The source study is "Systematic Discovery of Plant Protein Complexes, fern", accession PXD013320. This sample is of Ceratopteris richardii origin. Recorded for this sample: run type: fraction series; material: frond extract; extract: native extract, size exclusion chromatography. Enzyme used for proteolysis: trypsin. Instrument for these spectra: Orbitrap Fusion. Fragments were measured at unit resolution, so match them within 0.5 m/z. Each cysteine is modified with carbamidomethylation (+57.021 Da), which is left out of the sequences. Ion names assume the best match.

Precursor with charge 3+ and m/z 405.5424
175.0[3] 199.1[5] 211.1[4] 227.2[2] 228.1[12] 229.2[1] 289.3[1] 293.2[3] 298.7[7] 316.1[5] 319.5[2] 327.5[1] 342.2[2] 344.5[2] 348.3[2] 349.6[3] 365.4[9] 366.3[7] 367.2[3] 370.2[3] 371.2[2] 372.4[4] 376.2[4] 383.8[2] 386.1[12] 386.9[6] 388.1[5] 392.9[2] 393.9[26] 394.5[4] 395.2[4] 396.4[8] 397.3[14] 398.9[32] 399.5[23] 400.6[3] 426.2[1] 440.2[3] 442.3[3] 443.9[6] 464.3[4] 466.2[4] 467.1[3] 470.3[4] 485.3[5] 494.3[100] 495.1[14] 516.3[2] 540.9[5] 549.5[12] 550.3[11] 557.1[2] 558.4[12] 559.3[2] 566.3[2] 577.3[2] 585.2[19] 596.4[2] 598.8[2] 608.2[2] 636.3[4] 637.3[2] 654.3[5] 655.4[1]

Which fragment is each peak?
175.0 y1+, 228.1 b2+, 386.1 y7++, 399.5 prec-H2O+++, 464.3 y4+, 494.3 y9++, 549.5 y10-H2O++, 558.4 y10++

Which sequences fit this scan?
VQTDGHITTSR (confidence 99%)

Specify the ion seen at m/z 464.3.
Identity of m/z 464.3: y4+ - the last 4 residues (TTSR), charge 1+.